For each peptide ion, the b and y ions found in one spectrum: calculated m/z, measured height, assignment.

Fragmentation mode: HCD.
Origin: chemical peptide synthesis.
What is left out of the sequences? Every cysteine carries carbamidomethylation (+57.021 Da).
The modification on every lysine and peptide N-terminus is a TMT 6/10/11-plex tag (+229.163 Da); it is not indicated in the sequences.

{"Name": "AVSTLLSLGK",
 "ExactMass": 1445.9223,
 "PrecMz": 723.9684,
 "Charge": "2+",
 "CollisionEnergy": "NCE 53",
 "masses": [301.207, 376.276, 400.276, 433.297, 487.308, 546.381, 588.355, 633.413, 701.440, 746.497, 814.524, 901.556],
 "heights": [100, 12, 40, 21, 40, 7, 36, 8, 14, 4, 5, 2],
 "ion": ["b1", "y1", "b2", "y2", "b3", "y3", "b4", "y4", "b5", "y5", "b6", "b7"]}

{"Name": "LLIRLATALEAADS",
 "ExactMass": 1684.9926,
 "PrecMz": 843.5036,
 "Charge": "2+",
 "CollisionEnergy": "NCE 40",
 "masses": [106.050, 221.077, 343.254, 456.338, 505.850, 541.368, 569.422, 597.910, 662.432, 697.950, 725.523, 733.469, 790.982, 909.645, 1010.692, 1081.729, 1194.814, 1323.856, 1343.753, 1394.893],
 "heights": [2, 16, 17, 12, 8, 25, 7, 32, 100, 33, 3, 9, 21, 2, 3, 8, 4, 8, 2, 2],
 "ion": ["y1", "y2", "b1", "b2", "b7++", "b8++", "b3", "b9++", "b10++", "b11++", "b4", "b12++", "b13++", "b6", "b7", "b8", "b9", "b10", "y13", "b11"]}

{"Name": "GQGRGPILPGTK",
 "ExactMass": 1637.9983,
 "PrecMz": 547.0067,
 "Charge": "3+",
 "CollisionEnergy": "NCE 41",
 "masses": [287.192, 314.690, 316.202, 343.201, 376.276, 391.727, 415.250, 448.269, 472.272, 504.811, 534.345, 553.338, 581.848, 584.374, 612.885, 628.373, 631.398, 676.914, 685.394, 744.482, 782.447, 857.566, 895.531, 954.619, 1008.615, 1011.640, 1162.689, 1263.737],
 "heights": [3, 12, 11, 3, 14, 4, 5, 15, 5, 11, 28, 3, 3, 1, 2, 3, 100, 1, 1, 12, 2, 1, 8, 3, 11, 4, 1, 1],
 "ion": ["b1", "b4++", "y4++", "b5++", "y1", "b6++", "b2", "b7++", "b3", "b8++", "y3", "b9++", "b10++", "y9++", "y10++", "b4", "y4", "y11++", "b5", "y5", "b6", "y6", "b7", "y7", "b8", "y8", "b10", "b11"]}

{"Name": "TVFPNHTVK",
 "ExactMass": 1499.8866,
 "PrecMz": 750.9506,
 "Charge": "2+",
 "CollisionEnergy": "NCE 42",
 "masses": [331.218, 376.276, 430.286, 475.344, 576.392, 577.355, 713.451, 788.450, 827.494, 924.546, 1026.557, 1071.615],
 "heights": [94, 78, 100, 47, 44, 63, 26, 18, 8, 36, 5, 8],
 "ion": ["b1", "y1", "b2", "y2", "y3", "b3", "y4", "b5", "y5", "y6", "b7", "y7"]}

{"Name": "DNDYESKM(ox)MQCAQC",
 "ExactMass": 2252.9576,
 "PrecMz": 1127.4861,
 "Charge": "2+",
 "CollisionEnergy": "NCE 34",
 "masses": [179.048, 307.107, 345.197, 378.144, 459.240, 538.175, 574.267, 655.835, 666.233, 729.353, 737.330, 794.873, 858.902, 866.373, 938.918, 953.405, 974.436, 1038.465, 1301.567, 1310.663, 1388.599, 1680.705],
 "heights": [9, 9, 39, 3, 11, 5, 100, 24, 1, 9, 13, 4, 9, 29, 12, 10, 8, 8, 1, 8, 2, 1],
 "ion": ["y1", "y2", "b1", "y3", "b2", "y4", "b3", "b7++", "y5", "b8++", "b4", "b9++", "b10++", "b5", "b11++", "b6", "b12++", "b13++", "y8", "b7", "y9", "y11"]}

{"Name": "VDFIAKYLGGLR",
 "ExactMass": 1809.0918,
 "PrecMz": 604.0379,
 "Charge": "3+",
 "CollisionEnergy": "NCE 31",
 "masses": [175.119, 444.266, 683.924, 741.438, 761.955, 818.497],
 "heights": [50, 50, 100, 50, 50, 50],
 "ion": ["y1", "b2", "y10++", "y11++", "b10++", "b11++"]}

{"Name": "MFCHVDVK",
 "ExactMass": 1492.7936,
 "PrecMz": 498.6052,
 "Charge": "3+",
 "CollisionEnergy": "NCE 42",
 "masses": [361.211, 376.276, 403.188, 413.753, 452.722, 475.344, 508.279, 510.236, 590.371, 668.310, 689.440, 805.369, 826.498, 1019.464],
 "heights": [60, 61, 13, 3, 2, 76, 76, 13, 78, 100, 23, 7, 1, 1],
 "ion": ["b1", "y1", "b4++", "y5++", "b5++", "y2", "b2", "b6++", "y3", "b3", "y4", "b4", "y5", "b6"]}